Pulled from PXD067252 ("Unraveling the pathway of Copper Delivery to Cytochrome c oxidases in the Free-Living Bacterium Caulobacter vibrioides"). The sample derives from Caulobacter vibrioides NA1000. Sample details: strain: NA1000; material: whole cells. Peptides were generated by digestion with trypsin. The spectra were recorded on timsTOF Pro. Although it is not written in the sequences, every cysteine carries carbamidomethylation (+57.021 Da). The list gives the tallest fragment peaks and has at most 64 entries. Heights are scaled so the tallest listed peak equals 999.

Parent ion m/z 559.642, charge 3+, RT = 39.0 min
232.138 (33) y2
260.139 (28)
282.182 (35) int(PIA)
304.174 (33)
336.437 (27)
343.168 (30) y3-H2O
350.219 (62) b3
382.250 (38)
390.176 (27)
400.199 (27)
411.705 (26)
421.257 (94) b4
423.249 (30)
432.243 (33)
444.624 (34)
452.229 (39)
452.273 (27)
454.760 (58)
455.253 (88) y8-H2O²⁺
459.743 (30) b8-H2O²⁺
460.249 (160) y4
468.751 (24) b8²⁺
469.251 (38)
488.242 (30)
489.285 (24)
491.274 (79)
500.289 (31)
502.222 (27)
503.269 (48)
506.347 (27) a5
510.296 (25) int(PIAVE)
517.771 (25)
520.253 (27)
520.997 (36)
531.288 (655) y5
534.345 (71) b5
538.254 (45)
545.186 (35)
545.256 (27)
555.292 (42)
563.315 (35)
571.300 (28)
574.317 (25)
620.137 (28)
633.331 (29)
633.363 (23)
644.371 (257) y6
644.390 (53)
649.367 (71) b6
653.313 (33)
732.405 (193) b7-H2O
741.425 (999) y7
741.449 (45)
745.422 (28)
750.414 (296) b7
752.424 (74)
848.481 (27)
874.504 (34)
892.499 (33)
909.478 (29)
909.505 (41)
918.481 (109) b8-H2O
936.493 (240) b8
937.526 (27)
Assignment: LVHALDTWPIAVEGR (0.99)
PTMs: none
Calculated monoisotopic mass: 1675.9046 Da
Intensity explained: 70%
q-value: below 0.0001
Protein match: rRNA methylase (CCNA_01385, A0A0H3C7Y8)
Protein positions: 67-81
Neutral mass: 1675.904 Da
Order not shown by the fragments: L1-H3, V12-E13, G14-R15